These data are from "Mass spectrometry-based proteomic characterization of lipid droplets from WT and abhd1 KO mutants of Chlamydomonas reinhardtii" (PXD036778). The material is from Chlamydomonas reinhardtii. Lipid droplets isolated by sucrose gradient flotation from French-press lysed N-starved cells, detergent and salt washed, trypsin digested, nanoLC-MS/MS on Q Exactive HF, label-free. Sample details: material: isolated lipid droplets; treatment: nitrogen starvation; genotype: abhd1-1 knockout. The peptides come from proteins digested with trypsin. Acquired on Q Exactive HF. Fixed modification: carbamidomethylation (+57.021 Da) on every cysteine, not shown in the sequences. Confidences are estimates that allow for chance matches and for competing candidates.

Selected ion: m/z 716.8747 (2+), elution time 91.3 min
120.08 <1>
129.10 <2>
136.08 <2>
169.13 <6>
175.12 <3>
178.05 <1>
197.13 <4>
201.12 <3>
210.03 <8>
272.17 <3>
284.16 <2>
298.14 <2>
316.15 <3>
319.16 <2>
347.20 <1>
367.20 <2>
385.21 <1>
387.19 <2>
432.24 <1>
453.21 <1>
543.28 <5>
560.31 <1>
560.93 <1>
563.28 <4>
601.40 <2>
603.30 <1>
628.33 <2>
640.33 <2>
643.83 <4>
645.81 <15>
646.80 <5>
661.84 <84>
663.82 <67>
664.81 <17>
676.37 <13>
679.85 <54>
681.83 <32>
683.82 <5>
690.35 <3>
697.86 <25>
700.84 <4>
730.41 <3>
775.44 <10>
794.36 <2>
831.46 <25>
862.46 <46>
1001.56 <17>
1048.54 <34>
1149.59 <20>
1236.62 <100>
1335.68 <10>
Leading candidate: PVSTWSVISETAR (high, 99%)
Calculated mass: 1431.7358 Da
Matched intensity: 39%
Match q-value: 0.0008
From protein: Mitochondrial carrier protein (CHLRE_02g094250v5, A0A2K3E1H9)
Protein positions: 344-356
Precursor neutral mass: 1431.735 Da
Order taken from the database: S9-E10, T11-A12
Assignments: 175.12 y1; 347.20 y3; 563.28 y5; 676.37 y6; 775.44 y7; 862.46 y8; 1048.54 y9; 1149.59 y10; 1236.62 y11; 1335.68 y12; 197.13 b2; 284.16 b3; 385.21 b4; 367.20 b4-H2O; 169.13 a2